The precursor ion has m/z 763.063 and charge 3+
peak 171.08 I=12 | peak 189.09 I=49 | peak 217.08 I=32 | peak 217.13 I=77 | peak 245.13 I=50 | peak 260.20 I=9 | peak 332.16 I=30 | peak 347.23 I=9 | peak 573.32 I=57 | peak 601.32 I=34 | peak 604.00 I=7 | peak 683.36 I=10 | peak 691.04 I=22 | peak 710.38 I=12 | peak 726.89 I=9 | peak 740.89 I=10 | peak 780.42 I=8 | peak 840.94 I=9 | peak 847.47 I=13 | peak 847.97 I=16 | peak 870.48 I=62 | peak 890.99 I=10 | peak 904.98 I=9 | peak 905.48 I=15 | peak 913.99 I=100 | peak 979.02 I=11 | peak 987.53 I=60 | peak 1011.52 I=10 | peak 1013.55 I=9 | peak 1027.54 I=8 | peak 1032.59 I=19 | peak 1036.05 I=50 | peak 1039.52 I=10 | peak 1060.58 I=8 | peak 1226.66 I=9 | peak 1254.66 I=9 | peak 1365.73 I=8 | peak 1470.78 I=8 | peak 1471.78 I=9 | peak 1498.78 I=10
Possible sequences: {"SEPFSPS[+27.9949]LRPEPPKHPESIK": "long shot, 35%", "something unlisted": "likely, 65%"}
Marked peaks:
peak 171.08 I=12 unassigned | peak 189.09 I=49 a2 | peak 217.08 I=32 b2 | peak 217.13 I=77 internal-PF-CO | peak 245.13 I=50 internal-PF | peak 260.20 I=9 y2 | peak 332.16 I=30 internal-PFS | peak 347.23 I=9 y3 | peak 573.32 I=57 y5 | peak 601.32 I=34 unassigned | peak 604.00 I=7 unassigned | peak 683.36 I=10 unassigned | peak 691.04 I=22 y18^3 | peak 710.38 I=12 y6 | peak 726.89 I=9 unassigned | peak 740.89 I=10 unassigned | peak 780.42 I=8 unassigned | peak 840.94 I=9 unassigned | peak 847.47 I=13 unassigned | peak 847.97 I=16 unassigned | peak 870.48 I=62 y15^2 | peak 890.99 I=10 unassigned | peak 904.98 I=9 y16-H2O^2 | peak 905.48 I=15 y16-NH3^2 | peak 913.99 I=100 y16^2 | peak 979.02 I=11 y17-NH3^2 | peak 987.53 I=60 y17^2 | peak 1011.52 I=10 unassigned | peak 1013.55 I=9 unassigned | peak 1027.54 I=8 y18-NH3^2 | peak 1032.59 I=19 y9 | peak 1036.05 I=50 y18^2 | peak 1039.52 I=10 unassigned | peak 1060.58 I=8 unassigned | peak 1226.66 I=9 unassigned | peak 1254.66 I=9 unassigned | peak 1365.73 I=8 unassigned | peak 1470.78 I=8 unassigned | peak 1471.78 I=9 unassigned | peak 1498.78 I=10 unassigned

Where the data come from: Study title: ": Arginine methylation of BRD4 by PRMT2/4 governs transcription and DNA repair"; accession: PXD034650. Sample source (organism): Homo sapiens. The study asks how PRMT2/4-mediated arginine methylation regulates BRD4 in transcription and DNA repair. Myc-BRD4 expressed in HEK293T cells was immunoprecipitated, gel-separated and digested to map arginine methylation sites by LC-MS/MS. Sample details: strain: HEK293T; material: Myc-BRD4 immunoprecipitate gel band; genotype: overexpression of Myc-BRD4. Cleaved with trypsin. Spectra were acquired by HCD fragmentation; the instrument was Orbitrap Fusion Lumos.